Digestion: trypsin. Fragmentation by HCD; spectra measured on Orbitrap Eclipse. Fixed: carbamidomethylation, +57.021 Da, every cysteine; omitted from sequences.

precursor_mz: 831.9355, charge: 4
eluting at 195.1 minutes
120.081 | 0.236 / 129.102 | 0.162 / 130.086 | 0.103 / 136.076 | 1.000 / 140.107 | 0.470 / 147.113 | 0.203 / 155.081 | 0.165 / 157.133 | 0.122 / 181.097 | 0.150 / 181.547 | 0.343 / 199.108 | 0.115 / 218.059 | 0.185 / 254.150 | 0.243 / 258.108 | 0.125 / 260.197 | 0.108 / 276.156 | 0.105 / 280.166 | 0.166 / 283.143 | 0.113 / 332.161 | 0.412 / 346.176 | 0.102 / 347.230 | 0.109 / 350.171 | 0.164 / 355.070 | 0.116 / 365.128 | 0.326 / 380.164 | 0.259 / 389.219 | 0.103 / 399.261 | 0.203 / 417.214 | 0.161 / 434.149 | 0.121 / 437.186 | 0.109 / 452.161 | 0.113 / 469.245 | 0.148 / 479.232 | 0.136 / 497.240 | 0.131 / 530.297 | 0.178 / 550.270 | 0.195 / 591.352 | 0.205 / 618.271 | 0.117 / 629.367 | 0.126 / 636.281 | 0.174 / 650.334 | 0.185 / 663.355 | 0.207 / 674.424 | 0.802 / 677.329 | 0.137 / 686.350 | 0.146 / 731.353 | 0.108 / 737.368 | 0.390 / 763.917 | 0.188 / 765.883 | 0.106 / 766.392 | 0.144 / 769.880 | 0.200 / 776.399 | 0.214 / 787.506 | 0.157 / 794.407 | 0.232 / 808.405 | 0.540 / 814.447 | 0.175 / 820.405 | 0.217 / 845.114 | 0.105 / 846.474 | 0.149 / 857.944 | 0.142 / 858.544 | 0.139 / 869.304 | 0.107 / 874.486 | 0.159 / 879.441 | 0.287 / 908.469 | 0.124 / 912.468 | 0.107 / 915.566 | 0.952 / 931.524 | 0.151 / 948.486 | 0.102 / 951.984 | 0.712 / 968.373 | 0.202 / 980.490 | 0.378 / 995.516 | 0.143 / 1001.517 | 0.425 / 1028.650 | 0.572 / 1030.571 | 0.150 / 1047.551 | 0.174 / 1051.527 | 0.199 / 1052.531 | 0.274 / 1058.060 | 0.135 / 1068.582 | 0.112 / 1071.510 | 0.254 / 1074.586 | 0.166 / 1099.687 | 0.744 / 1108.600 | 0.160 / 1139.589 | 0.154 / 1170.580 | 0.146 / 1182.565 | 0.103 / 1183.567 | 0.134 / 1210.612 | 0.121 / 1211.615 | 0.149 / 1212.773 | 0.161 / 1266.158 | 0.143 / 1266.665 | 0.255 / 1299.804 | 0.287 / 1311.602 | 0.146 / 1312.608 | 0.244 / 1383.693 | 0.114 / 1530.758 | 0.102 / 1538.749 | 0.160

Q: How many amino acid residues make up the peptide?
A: Residues: 30.

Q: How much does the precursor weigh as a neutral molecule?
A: It is 3323.713 Da, since (m/z − 1.00728) × 4 gives that value.

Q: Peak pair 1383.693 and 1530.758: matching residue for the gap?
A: That is a gap of 147.065, so it matches phenylalanine (F) (residue mass 147.068).

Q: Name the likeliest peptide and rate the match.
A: VSYFPTVPGVYIVSTK[Propionyl]FADEHVPGSPFTVK [highly likely, 90%]

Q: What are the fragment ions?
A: imm F at 120.081, y1-H2O+ at 129.102, y1-NH3+ at 130.086, imm Y at 136.076, y1+ at 147.113, VPG internal at 254.150, b3-H2O+ at 332.161, FPT internal at 346.176, y3+ at 347.230, b3+ at 350.171, PGVY internal at 417.214, a4+ at 469.245, b4-H2O+ at 479.232, b4+ at 497.240, PGVYI internal at 530.297, y5+ at 591.352, PGVYIV internal at 629.367, b6-H2O+ at 677.329, y14++ at 765.883, b7-H2O+ at 776.399, b7+ at 794.407, y8-H2O+ at 814.447, y15++ at 857.944, y16++ at 908.469, y9+ at 931.524, b9+ at 948.486, y17++ at 951.984, y18++ at 1001.517, b10+ at 1047.551, y19++ at 1058.060, y10+ at 1068.582, y20++ at 1139.589, b11+ at 1210.612, b11+ iso1 at 1211.615, y23++ at 1266.158, y23++ iso1 at 1266.665, y13+ at 1383.693, y14+ at 1530.758